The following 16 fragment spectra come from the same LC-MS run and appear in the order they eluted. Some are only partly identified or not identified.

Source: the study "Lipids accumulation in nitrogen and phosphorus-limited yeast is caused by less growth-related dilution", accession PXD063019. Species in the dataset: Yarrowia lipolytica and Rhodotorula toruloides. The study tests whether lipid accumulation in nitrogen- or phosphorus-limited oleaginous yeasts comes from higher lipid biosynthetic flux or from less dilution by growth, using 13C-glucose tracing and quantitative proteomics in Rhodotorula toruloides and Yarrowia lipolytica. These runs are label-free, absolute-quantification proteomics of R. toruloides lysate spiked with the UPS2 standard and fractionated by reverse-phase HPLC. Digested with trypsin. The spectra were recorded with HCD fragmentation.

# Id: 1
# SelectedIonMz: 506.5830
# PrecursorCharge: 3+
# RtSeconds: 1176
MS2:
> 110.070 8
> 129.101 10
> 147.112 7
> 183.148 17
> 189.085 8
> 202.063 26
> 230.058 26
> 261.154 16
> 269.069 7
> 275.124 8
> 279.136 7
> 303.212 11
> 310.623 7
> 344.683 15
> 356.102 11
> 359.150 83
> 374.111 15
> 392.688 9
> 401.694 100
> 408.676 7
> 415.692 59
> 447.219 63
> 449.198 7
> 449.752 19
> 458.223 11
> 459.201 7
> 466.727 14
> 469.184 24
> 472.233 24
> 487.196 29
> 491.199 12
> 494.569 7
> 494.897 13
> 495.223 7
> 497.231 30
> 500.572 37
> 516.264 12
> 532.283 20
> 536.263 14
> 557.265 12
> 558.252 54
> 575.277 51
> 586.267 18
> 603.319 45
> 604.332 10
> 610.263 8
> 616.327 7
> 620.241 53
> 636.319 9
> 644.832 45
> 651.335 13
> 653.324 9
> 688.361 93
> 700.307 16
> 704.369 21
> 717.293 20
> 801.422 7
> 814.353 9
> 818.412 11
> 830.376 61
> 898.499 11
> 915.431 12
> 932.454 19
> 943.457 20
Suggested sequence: SEHHEPIIQGEGGK (prob. 50%); alternatively SEHHEPILQGEGGK (prob. 50%)
Leucine and isoleucine cannot be told apart here.
Fragment annotation (first sequence): {"110.070": "imm. H", "129.101": "y1-H2O", "147.112": "y1", "189.085": "a2", "261.154": "y3", "275.124": "internal HH", "279.136": "y6-H2O²⁺", "310.623": "b5²⁺", "344.683": "y7²⁺", "359.150": "b6²⁺", "415.692": "b7²⁺", "447.219": "y5", "449.752": "y9²⁺", "472.233": "b8²⁺", "491.199": "b4", "536.263": "b9²⁺", "557.265": "y6-H2O", "558.252": "y6-NH3", "575.277": "y6", "620.241": "b5", "651.335": "y12²⁺", "688.361": "y7", "717.293": "b6", "830.376": "b7", "898.499": "y9", "943.457": "b8"}

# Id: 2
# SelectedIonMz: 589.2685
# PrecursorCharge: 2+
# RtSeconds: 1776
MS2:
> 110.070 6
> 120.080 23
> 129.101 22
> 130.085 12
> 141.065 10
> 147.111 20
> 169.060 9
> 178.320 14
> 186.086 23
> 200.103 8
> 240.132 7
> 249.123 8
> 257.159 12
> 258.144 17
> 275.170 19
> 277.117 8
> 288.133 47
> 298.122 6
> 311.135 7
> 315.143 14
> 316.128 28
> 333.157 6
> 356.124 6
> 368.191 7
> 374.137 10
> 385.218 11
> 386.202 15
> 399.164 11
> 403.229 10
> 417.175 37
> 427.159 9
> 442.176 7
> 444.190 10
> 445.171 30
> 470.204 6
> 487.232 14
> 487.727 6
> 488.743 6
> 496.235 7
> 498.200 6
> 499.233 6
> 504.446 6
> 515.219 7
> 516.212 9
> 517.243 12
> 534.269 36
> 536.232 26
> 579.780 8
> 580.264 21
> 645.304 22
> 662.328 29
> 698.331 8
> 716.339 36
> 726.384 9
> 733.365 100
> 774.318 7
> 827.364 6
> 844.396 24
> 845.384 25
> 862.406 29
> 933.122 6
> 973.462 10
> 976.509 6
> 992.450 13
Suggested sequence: unidentified

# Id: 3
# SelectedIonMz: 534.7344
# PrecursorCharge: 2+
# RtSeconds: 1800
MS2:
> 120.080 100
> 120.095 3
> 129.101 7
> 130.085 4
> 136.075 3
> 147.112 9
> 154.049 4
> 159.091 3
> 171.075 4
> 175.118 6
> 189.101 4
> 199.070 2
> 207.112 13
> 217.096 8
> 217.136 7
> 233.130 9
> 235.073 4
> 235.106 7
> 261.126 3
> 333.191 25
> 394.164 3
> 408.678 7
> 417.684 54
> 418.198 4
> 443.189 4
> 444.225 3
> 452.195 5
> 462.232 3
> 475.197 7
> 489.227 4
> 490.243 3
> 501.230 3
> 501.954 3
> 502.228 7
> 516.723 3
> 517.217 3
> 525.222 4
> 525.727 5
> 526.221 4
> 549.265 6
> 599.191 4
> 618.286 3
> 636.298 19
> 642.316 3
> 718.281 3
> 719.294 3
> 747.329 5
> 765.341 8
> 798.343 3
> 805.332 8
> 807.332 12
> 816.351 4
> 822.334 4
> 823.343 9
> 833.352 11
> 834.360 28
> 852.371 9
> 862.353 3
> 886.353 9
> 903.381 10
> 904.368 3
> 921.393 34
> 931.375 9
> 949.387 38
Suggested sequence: FSS(-18.01)ESSEWK (prob. 85%); alternatively FSSE(-18.01)SSEWK (prob. 5%)
The fragments leave the site open.
Bonds covered: 8 of 8
Fragment annotation (first sequence): {"120.080": "imm. F", "129.101": "y1-H2O", "130.085": "y1-NH3", "147.112": "y1", "159.091": "imm. W", "171.075": "internal S(-18.01)E-CO", "199.070": "internal S(-18.01)E", "207.112": "a2", "217.096": "b2-H2O", "235.106": "b2", "333.191": "y2", "408.678": "y7-H2O²⁺", "417.684": "y7²⁺", "444.225": "y3-H2O", "452.195": "y8-H2O²⁺", "462.232": "y3", "525.727": "p-H2O²⁺", "526.221": "p-NH3²⁺", "549.265": "y4", "618.286": "y5-H2O", "636.298": "y5", "747.329": "y6-H2O", "765.341": "y6", "816.351": "y7-H2O", "834.360": "y7", "903.381": "y8-H2O", "904.368": "y8-NH3", "921.393": "y8"}

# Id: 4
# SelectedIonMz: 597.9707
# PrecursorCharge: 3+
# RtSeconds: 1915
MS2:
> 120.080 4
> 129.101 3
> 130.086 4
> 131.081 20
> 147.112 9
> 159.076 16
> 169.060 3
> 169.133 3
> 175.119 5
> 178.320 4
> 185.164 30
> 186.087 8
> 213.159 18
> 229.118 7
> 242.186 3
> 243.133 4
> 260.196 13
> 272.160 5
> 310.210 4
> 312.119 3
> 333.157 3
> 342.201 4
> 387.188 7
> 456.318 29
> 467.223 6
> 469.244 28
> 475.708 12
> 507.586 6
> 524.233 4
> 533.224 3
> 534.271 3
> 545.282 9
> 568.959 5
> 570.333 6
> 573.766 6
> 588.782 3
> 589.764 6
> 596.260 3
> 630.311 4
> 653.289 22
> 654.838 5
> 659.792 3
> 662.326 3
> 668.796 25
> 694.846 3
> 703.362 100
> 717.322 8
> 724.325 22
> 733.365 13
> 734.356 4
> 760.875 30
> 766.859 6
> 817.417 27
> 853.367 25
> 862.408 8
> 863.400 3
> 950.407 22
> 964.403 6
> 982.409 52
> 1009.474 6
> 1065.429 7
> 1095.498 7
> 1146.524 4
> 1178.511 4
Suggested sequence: SALDPHRGSGGGEDPVLK (prob. 90%)
Bonds covered: 9 of 17
Fragment annotation: {"129.101": "y1-H2O", "130.086": "y1-NH3", "131.081": "a2", "147.112": "y1", "159.076": "b2", "185.164": "internal VL-CO", "213.159": "internal VL", "229.118": "internal LD", "242.186": "y2-H2O", "260.196": "y2", "272.160": "b3", "310.210": "internal PVL", "387.188": "b4", "456.318": "y4", "507.586": "y15³⁺", "545.282": "y16³⁺", "568.959": "y17³⁺", "654.838": "y13²⁺", "659.792": "b14-H2O²⁺", "668.796": "b14²⁺", "694.846": "y14-NH3²⁺", "703.362": "y14²⁺", "717.322": "b15²⁺", "760.875": "y15²⁺", "766.859": "b16²⁺", "817.417": "y16²⁺"}

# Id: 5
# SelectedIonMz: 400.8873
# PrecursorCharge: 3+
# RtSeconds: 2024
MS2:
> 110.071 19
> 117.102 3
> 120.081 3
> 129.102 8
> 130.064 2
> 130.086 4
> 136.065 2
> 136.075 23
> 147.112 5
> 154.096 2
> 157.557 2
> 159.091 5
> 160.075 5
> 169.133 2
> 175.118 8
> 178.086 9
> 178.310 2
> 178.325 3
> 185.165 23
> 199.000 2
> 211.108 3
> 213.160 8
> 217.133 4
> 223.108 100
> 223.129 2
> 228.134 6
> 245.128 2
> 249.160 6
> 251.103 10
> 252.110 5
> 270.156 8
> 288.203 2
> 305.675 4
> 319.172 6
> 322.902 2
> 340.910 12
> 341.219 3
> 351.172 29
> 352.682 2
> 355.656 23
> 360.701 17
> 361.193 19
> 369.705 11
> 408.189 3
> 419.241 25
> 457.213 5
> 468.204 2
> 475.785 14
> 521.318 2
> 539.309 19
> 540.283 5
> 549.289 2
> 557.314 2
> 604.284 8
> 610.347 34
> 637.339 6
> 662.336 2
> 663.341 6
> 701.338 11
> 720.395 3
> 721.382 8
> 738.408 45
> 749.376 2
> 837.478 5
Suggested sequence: SYLVQAHNLR (prob. 99%)
Bonds covered: 8 of 9
Fragment annotation: {"110.071": "imm. H", "136.075": "imm. Y", "175.118": "y1", "185.165": "internal LV-CO", "213.160": "internal LV", "223.108": "a2", "228.134": "internal VQ", "251.103": "b2", "252.110": "internal HN", "270.156": "y4²⁺", "288.203": "y2", "305.675": "y5²⁺", "341.219": "internal LVQ", "361.193": "y6-NH3²⁺", "369.705": "y6²⁺", "419.241": "y7²⁺", "475.785": "y8²⁺", "539.309": "y4", "557.314": "y9²⁺", "610.347": "y5", "721.382": "y6-NH3", "738.408": "y6", "837.478": "y7"}

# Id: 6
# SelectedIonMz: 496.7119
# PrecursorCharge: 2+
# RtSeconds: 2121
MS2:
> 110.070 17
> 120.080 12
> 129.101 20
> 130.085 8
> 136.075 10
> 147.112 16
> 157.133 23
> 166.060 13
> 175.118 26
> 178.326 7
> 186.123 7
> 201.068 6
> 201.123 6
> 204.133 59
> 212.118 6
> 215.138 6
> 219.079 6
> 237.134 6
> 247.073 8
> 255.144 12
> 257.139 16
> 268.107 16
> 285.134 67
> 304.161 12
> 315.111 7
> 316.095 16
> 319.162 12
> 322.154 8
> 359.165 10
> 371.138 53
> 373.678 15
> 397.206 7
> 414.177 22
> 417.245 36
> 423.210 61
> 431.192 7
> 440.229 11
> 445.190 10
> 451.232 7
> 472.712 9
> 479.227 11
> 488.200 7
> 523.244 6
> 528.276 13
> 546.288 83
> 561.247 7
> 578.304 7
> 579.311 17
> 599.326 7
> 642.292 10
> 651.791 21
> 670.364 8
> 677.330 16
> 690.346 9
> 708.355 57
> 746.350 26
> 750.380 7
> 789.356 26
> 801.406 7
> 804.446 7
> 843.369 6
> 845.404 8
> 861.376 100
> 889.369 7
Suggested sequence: MDS(-18.01)MELER (prob. 90%)
Bonds covered: 7 of 7
Fragment annotation: {"175.118": "y1", "219.079": "a2", "247.073": "b2", "304.161": "y2", "316.095": "b3", "373.678": "y6²⁺", "417.245": "y3", "431.192": "y7²⁺", "488.200": "p-NH3²⁺", "528.276": "y4-H2O", "546.288": "y4", "677.330": "y5", "746.350": "y6", "843.369": "y7-H2O", "861.376": "y7"}

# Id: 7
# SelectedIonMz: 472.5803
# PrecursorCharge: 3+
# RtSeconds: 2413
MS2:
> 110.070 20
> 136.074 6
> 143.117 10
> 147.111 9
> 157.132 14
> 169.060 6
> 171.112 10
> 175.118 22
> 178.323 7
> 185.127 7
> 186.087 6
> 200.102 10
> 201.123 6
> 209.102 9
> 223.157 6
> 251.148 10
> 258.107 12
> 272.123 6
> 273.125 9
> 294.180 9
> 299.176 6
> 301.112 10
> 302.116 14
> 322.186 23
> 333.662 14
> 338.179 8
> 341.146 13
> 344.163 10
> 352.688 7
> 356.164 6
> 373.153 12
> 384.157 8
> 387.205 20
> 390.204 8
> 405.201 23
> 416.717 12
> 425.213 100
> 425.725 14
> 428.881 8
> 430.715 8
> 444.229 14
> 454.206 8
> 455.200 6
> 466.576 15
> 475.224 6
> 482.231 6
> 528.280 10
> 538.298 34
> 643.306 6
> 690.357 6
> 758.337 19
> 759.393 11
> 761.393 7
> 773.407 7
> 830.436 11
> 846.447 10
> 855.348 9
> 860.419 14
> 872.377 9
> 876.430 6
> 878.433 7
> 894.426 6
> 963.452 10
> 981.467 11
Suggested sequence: IAHLSDGT(-18.01)TISYR (prob. 40%); alternatively IAHLSDGTT(-18.01)ISYR (prob. 40%); alternatively IAHLSD(-18.01)GTTISYR (prob. 5%)
The fragments leave the site open.
Fragment annotation (first sequence): {"110.070": "imm. H", "136.074": "imm. Y", "157.132": "a2", "175.118": "y1", "185.127": "b2", "201.123": "internal LS", "209.102": "internal AH", "251.148": "internal HL", "322.186": "b3", "338.179": "y2", "352.688": "y6-H2O²⁺", "390.204": "y7²⁺", "425.213": "y3", "430.715": "b9-H2O²⁺", "466.576": "p-H2O³⁺", "482.231": "y9-H2O²⁺", "538.298": "y4", "643.306": "y12-NH3²⁺", "761.393": "y7-H2O", "860.419": "b9-H2O", "876.430": "y8-H2O", "878.433": "b9", "894.426": "y8", "963.452": "y9-H2O", "981.467": "y9"}

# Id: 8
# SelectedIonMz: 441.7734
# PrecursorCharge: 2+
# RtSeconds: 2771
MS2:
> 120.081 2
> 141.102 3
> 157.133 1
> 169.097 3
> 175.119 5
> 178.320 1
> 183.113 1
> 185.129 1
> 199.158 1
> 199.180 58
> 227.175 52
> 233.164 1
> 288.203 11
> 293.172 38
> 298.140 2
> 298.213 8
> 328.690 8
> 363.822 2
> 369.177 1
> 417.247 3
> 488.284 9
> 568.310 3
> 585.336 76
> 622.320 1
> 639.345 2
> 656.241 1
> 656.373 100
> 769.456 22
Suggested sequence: ILAPAELR (prob. 99%)
Bonds covered: 7 of 7
Fragment annotation: {"141.102": "internal AP-CO", "157.133": "internal LA-CO", "169.097": "internal AP", "175.119": "y1", "185.129": "internal LA", "199.180": "a2", "227.175": "b2", "288.203": "y2", "293.172": "y5²⁺", "298.140": "internal PAE", "298.213": "b3", "328.690": "y6²⁺", "369.177": "internal APAE", "417.247": "y3", "488.284": "y4", "568.310": "y5-NH3", "585.336": "y5", "639.345": "y6-NH3", "656.373": "y6", "769.456": "y7"}

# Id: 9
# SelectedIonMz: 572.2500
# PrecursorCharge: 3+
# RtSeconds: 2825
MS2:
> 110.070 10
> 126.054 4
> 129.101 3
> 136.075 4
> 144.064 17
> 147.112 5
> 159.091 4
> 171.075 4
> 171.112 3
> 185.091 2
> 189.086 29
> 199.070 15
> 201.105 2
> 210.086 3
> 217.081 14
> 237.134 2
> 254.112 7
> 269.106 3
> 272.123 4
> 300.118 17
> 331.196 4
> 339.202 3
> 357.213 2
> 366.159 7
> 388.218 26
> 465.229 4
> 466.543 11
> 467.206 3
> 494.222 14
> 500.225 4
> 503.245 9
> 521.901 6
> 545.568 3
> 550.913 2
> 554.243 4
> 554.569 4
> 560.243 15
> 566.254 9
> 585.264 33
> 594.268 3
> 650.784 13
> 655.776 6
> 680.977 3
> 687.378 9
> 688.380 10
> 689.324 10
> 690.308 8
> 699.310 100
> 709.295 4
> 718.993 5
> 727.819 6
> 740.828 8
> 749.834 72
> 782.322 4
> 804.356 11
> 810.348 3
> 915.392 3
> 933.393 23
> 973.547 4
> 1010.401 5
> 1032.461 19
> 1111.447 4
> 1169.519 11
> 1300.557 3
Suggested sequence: DTTPMHVEDWDGPSK (prob. 99%)
Bonds covered: 12 of 14
Fragment annotation: {"110.070": "imm. H", "129.101": "y1-H2O", "147.112": "y1", "159.091": "imm. W", "185.091": "internal PS", "189.086": "a2", "199.070": "b2-H2O", "217.081": "b2", "237.134": "internal HV", "269.106": "internal MH", "300.118": "b3-H2O", "331.196": "y3", "366.159": "internal PMH", "388.218": "y4", "465.229": "internal PMHV", "466.543": "y12³⁺", "467.206": "internal TPMH", "500.225": "y13³⁺", "503.245": "y5", "585.264": "y10²⁺", "594.268": "internal PMHVE", "650.784": "y11²⁺", "689.324": "y6", "690.308": "y12-H2O²⁺", "699.310": "y12²⁺", "709.295": "internal PMHVED", "740.828": "y13-H2O²⁺", "749.834": "y13²⁺", "804.356": "y7", "933.393": "y8", "1032.461": "y9", "1169.519": "y10", "1300.557": "y11"}

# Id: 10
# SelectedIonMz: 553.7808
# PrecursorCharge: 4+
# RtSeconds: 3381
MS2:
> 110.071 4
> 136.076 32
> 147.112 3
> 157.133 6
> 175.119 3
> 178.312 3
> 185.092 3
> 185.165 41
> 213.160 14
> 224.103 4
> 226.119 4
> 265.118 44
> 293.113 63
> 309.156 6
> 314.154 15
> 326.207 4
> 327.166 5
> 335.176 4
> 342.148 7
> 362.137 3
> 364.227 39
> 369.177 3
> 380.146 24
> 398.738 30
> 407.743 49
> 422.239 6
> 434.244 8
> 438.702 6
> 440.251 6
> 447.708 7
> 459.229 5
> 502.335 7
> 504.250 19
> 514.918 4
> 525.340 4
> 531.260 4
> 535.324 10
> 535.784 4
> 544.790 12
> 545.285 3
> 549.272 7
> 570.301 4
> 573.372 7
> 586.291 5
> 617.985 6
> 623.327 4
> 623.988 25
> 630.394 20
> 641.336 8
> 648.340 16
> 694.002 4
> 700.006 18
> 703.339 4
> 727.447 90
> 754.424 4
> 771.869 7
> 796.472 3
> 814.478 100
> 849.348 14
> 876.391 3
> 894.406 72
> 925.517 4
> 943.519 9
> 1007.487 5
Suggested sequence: LC(+125.05)LTLHTNEGSYLAHTQGK as its M+1 isotope (prob. 65%)
Fragment annotation: {"110.071": "imm. H", "136.076": "imm. Y", "147.112": "y1", "314.154": "a2", "342.148": "b2", "514.918": "y14³⁺", "549.272": "p-NH3⁴⁺", "570.301": "y5", "586.291": "y16³⁺", "623.327": "y6-H2O", "623.988": "y17³⁺", "641.336": "y6", "700.006": "y18³⁺", "703.339": "y13²⁺", "754.424": "y7", "771.869": "y14²⁺"}

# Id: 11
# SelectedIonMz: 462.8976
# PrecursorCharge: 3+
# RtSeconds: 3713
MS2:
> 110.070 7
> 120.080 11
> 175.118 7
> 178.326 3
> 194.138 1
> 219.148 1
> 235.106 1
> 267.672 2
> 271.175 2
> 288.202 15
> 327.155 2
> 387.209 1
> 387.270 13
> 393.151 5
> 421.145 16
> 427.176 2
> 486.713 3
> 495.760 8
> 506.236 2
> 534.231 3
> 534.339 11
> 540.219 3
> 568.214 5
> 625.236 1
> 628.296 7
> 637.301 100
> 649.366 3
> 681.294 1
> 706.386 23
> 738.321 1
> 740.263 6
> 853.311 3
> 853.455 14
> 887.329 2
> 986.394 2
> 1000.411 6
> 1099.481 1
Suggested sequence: LD(-18.01)GEHFGDFVIR (prob. 55%); alternatively LDGE(-18.01)HFGDFVIR (prob. 30%)
The fragments leave the site open.
Fragment annotation (first sequence): {"110.070": "imm. H", "120.080": "imm. F", "175.118": "y1", "194.138": "y3²⁺", "267.672": "y4²⁺", "271.175": "y2-NH3", "288.202": "y2", "387.270": "y3", "421.145": "internal D(-18.01)GEH", "427.176": "b8²⁺", "495.760": "y8²⁺", "506.236": "a5", "534.231": "b5", "534.339": "y4", "628.296": "y11-H2O²⁺", "637.301": "y11²⁺", "649.366": "y5", "681.294": "b6", "706.386": "y6", "738.321": "b7", "853.455": "y7", "1000.411": "b9", "1099.481": "b10"}

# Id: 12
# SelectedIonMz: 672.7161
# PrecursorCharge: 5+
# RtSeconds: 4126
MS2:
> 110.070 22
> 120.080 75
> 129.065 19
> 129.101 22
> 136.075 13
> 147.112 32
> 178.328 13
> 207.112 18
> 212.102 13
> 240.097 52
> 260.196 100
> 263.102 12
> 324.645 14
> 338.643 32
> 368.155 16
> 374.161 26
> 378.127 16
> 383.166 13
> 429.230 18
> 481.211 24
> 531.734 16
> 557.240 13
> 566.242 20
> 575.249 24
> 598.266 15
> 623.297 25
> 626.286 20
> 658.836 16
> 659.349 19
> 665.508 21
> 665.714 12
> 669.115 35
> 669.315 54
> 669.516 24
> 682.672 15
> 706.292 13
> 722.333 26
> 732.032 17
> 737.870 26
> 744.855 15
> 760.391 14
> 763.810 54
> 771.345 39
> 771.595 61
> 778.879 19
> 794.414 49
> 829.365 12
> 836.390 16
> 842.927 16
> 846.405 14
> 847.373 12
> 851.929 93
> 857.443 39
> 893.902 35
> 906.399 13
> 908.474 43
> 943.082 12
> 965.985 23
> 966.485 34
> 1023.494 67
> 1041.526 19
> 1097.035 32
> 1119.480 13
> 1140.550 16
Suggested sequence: QQQN(+0.98)GHAVDTSFDDLDLNRYPSPTHFDIK (prob. 75%); alternatively Q(+0.98)QQNGHAVDTSFDDLDLNRYPSPTHFDIK (prob. 15%); alternatively QQQ(+0.98)NGHAVDTSFDDLDLNRYPSPTHFDIK (prob. 5%)
The fragments leave the site open.
Fragment annotation (first sequence): {"110.070": "imm. H", "120.080": "imm. F", "129.101": "y1-H2O", "136.075": "imm. Y", "147.112": "y1", "240.097": "b2-NH3", "260.196": "y2", "263.102": "internal FD", "338.643": "b6-H2O²⁺", "368.155": "b3-NH3", "374.161": "b7-H2O²⁺", "378.127": "internal FDD", "383.166": "b7²⁺", "429.230": "y7²⁺", "481.211": "b9-H2O²⁺", "531.734": "b10-H2O²⁺", "557.240": "b5", "575.249": "b11-H2O²⁺", "659.349": "y5", "669.115": "p-H2O⁵⁺", "669.315": "p-NH3⁵⁺", "669.516": "p-NH3⁵⁺ 13C", "682.672": "y17³⁺", "706.292": "b13-H2O²⁺", "737.870": "y12²⁺", "760.391": "y6", "763.810": "b14-H2O²⁺", "794.414": "y13²⁺", "829.365": "b15²⁺", "842.927": "y14-H2O²⁺", "847.373": "b8-NH3", "851.929": "y14²⁺", "857.443": "y7", "908.474": "y15²⁺", "965.985": "y16²⁺", "966.485": "y16²⁺ 13C", "1023.494": "y17²⁺", "1041.526": "y9", "1097.035": "y18²⁺", "1140.550": "y19²⁺"}

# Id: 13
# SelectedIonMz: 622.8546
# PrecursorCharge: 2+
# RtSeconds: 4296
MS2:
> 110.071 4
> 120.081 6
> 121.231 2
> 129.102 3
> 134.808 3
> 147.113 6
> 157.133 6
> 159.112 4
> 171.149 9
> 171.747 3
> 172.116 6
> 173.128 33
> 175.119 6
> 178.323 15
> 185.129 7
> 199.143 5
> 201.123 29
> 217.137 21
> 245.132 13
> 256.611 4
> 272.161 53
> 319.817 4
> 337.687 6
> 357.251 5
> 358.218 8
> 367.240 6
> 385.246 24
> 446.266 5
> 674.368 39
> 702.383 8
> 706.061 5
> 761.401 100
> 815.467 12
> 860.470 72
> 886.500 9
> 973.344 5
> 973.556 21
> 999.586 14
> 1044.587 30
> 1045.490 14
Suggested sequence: SLALVSPMASLR (prob. 99%)
Bonds covered: 6 of 11
Fragment annotation: {"157.133": "internal LA-CO", "173.128": "a2", "175.119": "y1", "185.129": "internal LA", "201.123": "b2", "272.161": "b3", "337.687": "y6²⁺", "357.251": "a4", "367.240": "b4-H2O", "385.246": "b4", "674.368": "y6", "761.401": "y7", "860.470": "y8", "973.556": "y9", "1044.587": "y10"}

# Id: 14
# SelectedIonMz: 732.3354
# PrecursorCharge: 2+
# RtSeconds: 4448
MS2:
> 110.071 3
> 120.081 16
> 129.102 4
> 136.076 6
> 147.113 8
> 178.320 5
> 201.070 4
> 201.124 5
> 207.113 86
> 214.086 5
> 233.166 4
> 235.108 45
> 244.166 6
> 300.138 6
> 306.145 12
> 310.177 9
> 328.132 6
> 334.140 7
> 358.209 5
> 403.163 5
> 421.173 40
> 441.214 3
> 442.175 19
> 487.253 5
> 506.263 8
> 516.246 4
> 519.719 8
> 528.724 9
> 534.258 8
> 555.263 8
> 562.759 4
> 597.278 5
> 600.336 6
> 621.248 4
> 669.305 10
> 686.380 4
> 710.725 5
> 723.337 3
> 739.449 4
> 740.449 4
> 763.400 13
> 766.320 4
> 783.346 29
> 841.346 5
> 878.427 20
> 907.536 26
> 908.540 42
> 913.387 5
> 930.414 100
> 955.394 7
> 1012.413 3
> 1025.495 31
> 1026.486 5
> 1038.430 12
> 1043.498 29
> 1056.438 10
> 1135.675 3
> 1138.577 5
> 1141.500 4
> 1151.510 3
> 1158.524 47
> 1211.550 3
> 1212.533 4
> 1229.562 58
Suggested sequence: SFADIFNNNMYK (prob. 99%)
Bonds covered: 10 of 11
Fragment annotation: {"120.081": "imm. F", "129.102": "y1-H2O", "136.076": "imm. Y", "147.113": "y1", "207.113": "a2", "235.108": "b2", "306.145": "b3", "310.177": "y2", "334.140": "internal FAD", "403.163": "b4-H2O", "421.173": "b4", "441.214": "y3", "506.263": "a5", "516.246": "b5-H2O", "534.258": "b5", "555.263": "y4", "669.305": "y5", "723.337": "p-H2O²⁺", "766.320": "y6-NH3", "783.346": "y6", "913.387": "y7-NH3", "930.414": "y7", "1043.498": "y8", "1141.500": "y9-NH3", "1158.524": "y9", "1211.550": "y10-H2O", "1212.533": "y10-NH3", "1229.562": "y10"}

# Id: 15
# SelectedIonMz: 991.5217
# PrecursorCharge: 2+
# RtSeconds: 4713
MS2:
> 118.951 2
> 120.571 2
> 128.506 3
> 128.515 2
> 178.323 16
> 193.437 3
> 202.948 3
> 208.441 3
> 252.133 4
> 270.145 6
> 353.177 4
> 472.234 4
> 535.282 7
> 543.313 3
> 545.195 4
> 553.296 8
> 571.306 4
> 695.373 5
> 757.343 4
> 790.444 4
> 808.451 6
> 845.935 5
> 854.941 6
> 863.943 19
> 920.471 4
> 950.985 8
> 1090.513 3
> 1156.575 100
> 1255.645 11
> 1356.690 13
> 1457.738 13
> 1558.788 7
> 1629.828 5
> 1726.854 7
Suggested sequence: AALPATTTVPASIISNC(+125.05)AR (prob. 90%)
Bonds covered: 7 of 18
Fragment annotation: {"252.133": "internal PAT-H2O", "270.145": "internal PAT", "571.306": "internal PATTTV", "808.451": "b9-H2O", "854.941": "y16-H2O²⁺", "863.943": "y16²⁺", "1156.575": "y10", "1255.645": "y11", "1356.690": "y12", "1457.738": "y13", "1558.788": "y14", "1629.828": "y15"}

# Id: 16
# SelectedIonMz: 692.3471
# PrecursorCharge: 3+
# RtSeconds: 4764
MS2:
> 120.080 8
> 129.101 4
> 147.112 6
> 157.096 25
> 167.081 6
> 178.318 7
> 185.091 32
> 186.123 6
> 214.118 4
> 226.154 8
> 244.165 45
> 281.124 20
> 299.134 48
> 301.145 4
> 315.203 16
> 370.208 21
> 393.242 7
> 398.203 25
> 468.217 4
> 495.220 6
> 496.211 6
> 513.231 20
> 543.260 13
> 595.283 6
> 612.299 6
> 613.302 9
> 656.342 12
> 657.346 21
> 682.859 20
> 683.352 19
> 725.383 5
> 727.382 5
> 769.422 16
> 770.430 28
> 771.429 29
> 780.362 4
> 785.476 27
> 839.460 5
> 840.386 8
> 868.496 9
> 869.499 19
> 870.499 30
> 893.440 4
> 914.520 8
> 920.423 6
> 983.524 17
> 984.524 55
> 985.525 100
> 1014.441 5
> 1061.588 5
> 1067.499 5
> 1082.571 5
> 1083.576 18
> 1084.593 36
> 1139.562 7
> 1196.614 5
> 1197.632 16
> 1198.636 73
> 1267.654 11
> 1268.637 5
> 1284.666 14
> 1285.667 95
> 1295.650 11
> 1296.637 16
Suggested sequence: VGRDEPN(+0.98)ASSFEPLSLLDK (prob. 55%); alternatively VGR(+0.98)DEPNASSFEPLSLLDK (prob. 10%)
The fragments leave the site open.
Fragment annotation (first sequence): {"120.080": "imm. F", "129.101": "a2", "147.112": "y1", "157.096": "b2", "393.242": "y7²⁺", "785.476": "y7", "840.386": "b8", "914.520": "y8", "1014.441": "b10", "1061.588": "y9"}